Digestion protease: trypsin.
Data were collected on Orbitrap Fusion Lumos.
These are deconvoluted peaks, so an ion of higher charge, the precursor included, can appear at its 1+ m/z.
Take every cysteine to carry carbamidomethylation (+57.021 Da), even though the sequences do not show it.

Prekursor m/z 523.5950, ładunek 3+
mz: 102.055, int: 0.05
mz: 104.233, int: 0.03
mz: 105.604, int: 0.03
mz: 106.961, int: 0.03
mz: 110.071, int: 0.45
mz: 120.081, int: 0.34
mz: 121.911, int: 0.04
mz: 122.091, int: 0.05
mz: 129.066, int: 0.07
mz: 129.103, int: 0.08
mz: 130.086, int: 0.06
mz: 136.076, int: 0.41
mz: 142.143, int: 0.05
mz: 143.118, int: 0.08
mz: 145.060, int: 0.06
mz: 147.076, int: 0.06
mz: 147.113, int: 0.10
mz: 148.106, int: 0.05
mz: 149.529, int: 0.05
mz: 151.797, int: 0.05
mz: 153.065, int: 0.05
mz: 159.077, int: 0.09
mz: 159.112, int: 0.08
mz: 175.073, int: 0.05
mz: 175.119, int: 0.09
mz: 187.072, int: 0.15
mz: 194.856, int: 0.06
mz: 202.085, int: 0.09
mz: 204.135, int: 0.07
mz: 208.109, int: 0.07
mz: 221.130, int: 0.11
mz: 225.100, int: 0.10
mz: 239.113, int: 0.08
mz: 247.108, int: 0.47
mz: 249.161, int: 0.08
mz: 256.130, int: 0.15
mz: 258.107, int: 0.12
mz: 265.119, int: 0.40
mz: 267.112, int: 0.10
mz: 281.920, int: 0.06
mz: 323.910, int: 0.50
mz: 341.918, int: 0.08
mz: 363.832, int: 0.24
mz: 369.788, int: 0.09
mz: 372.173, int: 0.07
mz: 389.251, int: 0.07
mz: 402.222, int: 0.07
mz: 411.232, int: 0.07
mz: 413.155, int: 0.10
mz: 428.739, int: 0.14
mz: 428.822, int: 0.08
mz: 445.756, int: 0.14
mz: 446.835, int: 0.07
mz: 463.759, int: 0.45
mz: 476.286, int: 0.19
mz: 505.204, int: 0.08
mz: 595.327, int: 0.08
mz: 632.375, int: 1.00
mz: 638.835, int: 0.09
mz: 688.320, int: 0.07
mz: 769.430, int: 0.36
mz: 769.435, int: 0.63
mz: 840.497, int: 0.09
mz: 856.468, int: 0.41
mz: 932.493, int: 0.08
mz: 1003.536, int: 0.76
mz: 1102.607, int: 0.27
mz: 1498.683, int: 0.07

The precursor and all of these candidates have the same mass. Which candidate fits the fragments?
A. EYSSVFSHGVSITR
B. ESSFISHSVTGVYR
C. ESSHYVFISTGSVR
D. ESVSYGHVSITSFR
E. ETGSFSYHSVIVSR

A = EYSSVFSHGVSITR. Matched b and y ions: 11 for A, 2 for B, 1 for C, 2 for D and 1 for E.

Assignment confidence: 0.99
Peak annotations: a1 = 102.055, H immonium = 110.071, F immonium = 120.081, Y immonium = 136.076, SS-CO internal = 147.076, SS internal = 175.073, y1 = 175.119, SH internal = 225.100, a2 = 265.119, y3 = 389.251, y8++ = 428.739, y4 = 476.286, y11++ = 595.327, y6 = 632.375, y12++ = 638.835, y7 = 769.430, y8 = 856.468, y9 = 1003.536, y10 = 1102.607